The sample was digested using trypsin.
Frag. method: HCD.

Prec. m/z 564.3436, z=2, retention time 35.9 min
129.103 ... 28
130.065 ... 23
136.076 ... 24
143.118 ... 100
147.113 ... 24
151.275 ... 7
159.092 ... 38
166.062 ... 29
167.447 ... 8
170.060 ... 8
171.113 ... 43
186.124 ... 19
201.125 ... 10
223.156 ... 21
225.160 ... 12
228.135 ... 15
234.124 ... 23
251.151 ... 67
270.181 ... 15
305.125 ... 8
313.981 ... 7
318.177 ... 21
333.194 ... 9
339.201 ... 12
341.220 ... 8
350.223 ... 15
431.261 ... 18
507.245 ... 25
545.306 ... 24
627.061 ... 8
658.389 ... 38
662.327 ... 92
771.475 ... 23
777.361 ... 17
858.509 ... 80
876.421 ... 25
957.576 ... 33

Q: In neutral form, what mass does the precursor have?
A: The expression (m/z − 1.00728) × 2 evaluates to 1126.673 Da.

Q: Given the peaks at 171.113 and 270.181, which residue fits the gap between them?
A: The interval measures 99.068 and matches valine (V), residue mass 99.068.

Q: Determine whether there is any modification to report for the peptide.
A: No.

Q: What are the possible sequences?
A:
1. GIVSLLNLGNK	0.99

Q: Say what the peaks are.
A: 129.103 y1-H2O | 143.118 a2 | 147.113 y1 | 171.113 b2 | 201.125 internal-SL | 228.135 internal-LN | 270.181 b3 | 318.177 y3 | 339.201 b4-H2O | 341.220 internal-LLN | 431.261 y4 | 545.306 y5 | 658.389 y6 | 771.475 y7 | 858.509 y8 | 957.576 y9

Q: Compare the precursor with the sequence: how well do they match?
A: Calc. m/z 564.3428, error +1.5 ppm.